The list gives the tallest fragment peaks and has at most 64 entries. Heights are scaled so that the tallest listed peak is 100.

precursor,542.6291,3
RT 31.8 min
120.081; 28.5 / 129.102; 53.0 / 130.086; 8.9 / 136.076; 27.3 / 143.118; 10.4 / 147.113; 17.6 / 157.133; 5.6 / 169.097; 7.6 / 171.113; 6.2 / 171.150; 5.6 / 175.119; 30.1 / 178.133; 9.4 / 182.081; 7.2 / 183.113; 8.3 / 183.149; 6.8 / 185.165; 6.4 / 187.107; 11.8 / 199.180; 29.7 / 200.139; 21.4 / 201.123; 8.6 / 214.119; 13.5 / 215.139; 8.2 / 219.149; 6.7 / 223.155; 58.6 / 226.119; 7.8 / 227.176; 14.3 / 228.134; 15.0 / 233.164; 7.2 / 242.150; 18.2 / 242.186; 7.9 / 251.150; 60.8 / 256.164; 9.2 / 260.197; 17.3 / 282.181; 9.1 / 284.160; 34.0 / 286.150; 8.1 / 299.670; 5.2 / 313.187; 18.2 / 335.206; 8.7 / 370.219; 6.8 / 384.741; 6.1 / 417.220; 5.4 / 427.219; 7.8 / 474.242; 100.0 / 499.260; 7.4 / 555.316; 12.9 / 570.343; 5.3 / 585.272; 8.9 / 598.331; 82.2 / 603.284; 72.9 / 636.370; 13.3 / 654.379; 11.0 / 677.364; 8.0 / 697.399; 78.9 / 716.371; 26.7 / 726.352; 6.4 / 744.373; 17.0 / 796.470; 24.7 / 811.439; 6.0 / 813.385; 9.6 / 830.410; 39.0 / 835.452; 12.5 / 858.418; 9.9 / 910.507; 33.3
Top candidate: VNRIDVVNLEGNQR - 0.99
PTMs: none
Monoisotopic mass: 1624.8645 Da
Bonds covered: 10 of 13
Observed mass: 1624.865 Da
Peak annotations:
120.081; 28.5 <?> / 129.102; 53.0 <?> / 130.086; 8.9 <?> / 136.076; 27.3 <?> / 143.118; 10.4 <?> / 147.113; 17.6 <?> / 157.133; 5.6 <?> / 169.097; 7.6 <?> / 171.113; 6.2 <?> / 171.150; 5.6 <?> / 175.119; 30.1 <y1> / 178.133; 9.4 <?> / 182.081; 7.2 <?> / 183.113; 8.3 <?> / 183.149; 6.8 <?> / 185.165; 6.4 <?> / 187.107; 11.8 <?> / 199.180; 29.7 <?> / 200.139; 21.4 <internal NL-CO> / 201.123; 8.6 <?> / 214.119; 13.5 <b2> / 215.139; 8.2 <?> / 219.149; 6.7 <?> / 223.155; 58.6 <?> / 226.119; 7.8 <?> / 227.176; 14.3 <?> / 228.134; 15.0 <internal NL> / 233.164; 7.2 <?> / 242.150; 18.2 <?> / 242.186; 7.9 <?> / 251.150; 60.8 <?> / 256.164; 9.2 <?> / 260.197; 17.3 <?> / 282.181; 9.1 <?> / 284.160; 34.0 <?> / 286.150; 8.1 <y2-NH3> / 299.670; 5.2 <b5^2> / 313.187; 18.2 <internal VVN> / 335.206; 8.7 <?> / 370.219; 6.8 <b3> / 384.741; 6.1 <?> / 417.220; 5.4 <y3> / 427.219; 7.8 <?> / 474.242; 100.0 <y4> / 499.260; 7.4 <internal NRID> / 555.316; 12.9 <?> / 570.343; 5.3 <?> / 585.272; 8.9 <y5-H2O> / 598.331; 82.2 <b5> / 603.284; 72.9 <y5> / 636.370; 13.3 <?> / 654.379; 11.0 <?> / 677.364; 8.0 <?> / 697.399; 78.9 <b6> / 716.371; 26.7 <y6> / 726.352; 6.4 <?> / 744.373; 17.0 <?> / 796.470; 24.7 <b7> / 811.439; 6.0 <?> / 813.385; 9.6 <y7-NH3> / 830.410; 39.0 <y7> / 835.452; 12.5 <?> / 858.418; 9.9 <?> / 910.507; 33.3 <b8>

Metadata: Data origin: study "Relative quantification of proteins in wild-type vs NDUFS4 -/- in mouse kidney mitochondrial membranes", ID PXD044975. The specimen is from Mus musculus. Recorded for this sample: material: kidney mitochondrial membranes; genotype: Ndufs4 knockout (-/-); health: Leigh syndrome model; time: age 4-5 weeks. The proteins had been digested by trypsin. The peptide ions were fragmented by HCD; the mass spectrometer was Q Exactive HF.